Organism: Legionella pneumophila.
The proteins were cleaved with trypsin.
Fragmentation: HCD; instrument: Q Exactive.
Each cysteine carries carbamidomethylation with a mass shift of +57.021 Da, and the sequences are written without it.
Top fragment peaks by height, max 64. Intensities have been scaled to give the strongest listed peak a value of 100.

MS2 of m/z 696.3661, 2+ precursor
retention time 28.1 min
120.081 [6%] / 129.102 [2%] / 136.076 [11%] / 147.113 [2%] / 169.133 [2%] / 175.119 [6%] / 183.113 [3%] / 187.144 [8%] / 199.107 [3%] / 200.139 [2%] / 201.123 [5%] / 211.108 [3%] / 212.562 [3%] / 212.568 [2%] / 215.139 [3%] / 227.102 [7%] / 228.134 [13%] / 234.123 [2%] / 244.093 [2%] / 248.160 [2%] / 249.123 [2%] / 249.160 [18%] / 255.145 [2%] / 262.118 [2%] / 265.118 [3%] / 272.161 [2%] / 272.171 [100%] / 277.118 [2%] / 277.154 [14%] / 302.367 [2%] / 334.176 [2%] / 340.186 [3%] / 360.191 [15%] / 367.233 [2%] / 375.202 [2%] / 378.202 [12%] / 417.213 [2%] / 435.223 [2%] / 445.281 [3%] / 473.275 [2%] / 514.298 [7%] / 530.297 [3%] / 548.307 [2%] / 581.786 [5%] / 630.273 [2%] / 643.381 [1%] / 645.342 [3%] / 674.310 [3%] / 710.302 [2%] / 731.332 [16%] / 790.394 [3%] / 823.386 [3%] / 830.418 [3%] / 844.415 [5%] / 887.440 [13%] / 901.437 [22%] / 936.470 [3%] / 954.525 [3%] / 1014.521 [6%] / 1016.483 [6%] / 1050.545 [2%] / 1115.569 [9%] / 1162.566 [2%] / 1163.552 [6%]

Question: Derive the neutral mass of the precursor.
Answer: 1390.718 Da, calculated as (m/z − 1.00728) × 2.

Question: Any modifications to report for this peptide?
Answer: Negative.

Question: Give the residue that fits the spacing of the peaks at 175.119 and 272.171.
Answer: Between the peaks lies a gap of 97.052, matching proline (P), for which the residue mass is 97.053.

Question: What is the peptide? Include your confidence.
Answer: IYTIGLGSEADPR - high

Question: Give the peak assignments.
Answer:
y1	175.12
y2	272.17
y6	674.31
y7	731.33
y8	844.42
y9	901.44
y10	1014.52
y11	1115.57
b2	277.15
b3	378.20
b5	548.31
y2-NH3	255.15
b3-H2O	360.19
b4-H2O	473.28
b5-H2O	530.30
b6-H2O	643.38
a2	249.16
internal TI-CO	187.14
internal TI	215.14
internal GLG	228.13
internal YT	265.12
internal TIG	272.16
internal YTIG	435.22
immonium Y	136.08

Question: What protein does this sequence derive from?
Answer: VWA domain-containing protein (JBK99_14025, A0A4Q5N8Q7), residues 234 to 246; number of other genes with the same peptide: 4.

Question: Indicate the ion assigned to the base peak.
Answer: The annotation at m/z 272.171 is y2, which stands for the last 2 residues (PR), charge 1+.